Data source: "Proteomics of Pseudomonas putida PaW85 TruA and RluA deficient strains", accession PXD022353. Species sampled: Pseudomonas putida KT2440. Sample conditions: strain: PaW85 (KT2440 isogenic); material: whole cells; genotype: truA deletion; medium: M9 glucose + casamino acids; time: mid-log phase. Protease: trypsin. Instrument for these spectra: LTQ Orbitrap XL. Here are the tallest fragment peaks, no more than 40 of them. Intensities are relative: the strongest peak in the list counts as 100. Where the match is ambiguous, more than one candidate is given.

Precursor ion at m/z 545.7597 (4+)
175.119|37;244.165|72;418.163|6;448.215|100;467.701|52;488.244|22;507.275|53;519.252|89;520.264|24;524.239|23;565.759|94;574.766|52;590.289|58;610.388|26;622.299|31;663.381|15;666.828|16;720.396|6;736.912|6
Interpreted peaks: [(175.119, "y1 +R"), (448.215, "y4 +GSE"), (519.252, "y5 +A"), (590.289, "y6 +A"), (418.163, "b7^2"), (467.701, "b8^2 +V"), (524.239, "b9^2 +I"), (574.766, "b10^2 +T"), (666.828, "b12^2 +LA"), (565.759, "b10-18^2"), (622.299, "b11-18^2")]
Sequence: GHQHSC[Carbamidomethyl]QVITLAEEAAGSER [fairly high, 90%]
Formula: C88H142N30O33S; Intensity explained: 71%; Cleavages seen: 9 of 19; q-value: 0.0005; Organism: Pseudomonas putida; Measured neutral mass: 2179.010 Da